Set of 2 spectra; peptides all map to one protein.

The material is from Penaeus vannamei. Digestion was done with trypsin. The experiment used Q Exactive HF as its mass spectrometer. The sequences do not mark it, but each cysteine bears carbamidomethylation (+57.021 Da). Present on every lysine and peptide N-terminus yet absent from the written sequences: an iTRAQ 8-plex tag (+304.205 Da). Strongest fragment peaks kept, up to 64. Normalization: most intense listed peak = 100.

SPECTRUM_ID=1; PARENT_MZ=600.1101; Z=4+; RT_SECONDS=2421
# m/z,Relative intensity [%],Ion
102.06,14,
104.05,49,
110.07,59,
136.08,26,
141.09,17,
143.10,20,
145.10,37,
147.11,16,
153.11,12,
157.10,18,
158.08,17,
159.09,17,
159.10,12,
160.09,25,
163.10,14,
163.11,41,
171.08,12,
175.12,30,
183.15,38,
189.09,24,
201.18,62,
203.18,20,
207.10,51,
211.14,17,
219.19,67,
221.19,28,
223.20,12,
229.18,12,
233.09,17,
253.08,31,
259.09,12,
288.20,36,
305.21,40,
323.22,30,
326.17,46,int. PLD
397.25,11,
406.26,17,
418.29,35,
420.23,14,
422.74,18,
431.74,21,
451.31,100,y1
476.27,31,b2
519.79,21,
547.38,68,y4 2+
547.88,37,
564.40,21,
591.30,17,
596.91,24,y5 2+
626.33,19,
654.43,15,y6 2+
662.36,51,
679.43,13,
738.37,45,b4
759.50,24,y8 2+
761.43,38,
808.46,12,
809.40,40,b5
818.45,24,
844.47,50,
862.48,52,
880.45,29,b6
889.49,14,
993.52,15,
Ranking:
  GNFDAAPLDVPLKK - almost certain

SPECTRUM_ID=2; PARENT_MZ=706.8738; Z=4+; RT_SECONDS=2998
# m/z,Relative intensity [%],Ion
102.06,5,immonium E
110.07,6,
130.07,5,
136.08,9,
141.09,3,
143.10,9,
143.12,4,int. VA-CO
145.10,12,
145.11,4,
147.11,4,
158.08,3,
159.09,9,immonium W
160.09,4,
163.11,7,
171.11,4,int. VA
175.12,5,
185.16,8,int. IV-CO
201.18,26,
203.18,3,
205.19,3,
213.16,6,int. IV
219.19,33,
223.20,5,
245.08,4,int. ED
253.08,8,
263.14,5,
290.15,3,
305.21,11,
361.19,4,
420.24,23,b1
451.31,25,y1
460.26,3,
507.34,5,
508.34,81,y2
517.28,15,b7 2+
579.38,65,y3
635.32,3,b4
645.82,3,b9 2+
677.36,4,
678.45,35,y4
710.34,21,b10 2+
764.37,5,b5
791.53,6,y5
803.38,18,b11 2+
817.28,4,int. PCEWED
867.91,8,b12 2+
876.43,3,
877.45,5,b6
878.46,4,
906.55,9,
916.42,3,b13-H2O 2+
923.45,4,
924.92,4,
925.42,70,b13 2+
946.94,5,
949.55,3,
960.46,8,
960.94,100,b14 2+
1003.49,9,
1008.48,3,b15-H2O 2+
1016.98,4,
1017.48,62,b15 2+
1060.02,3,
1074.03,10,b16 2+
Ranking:
  DSAGELRPCEWEDALIVAGK - almost certain

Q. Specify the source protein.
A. NADH-ubiquinone oxidoreductase 75 kDa subunit, mitochondrial (C7M84_016367, A0A423SNE0).

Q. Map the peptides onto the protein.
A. DSAGELRPCEWEDALIVAGK (193-212), GNFDAAPLDVPLKK (558-571).

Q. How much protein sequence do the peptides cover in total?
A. The coverage comes to 34 of 605 residues, or 6%.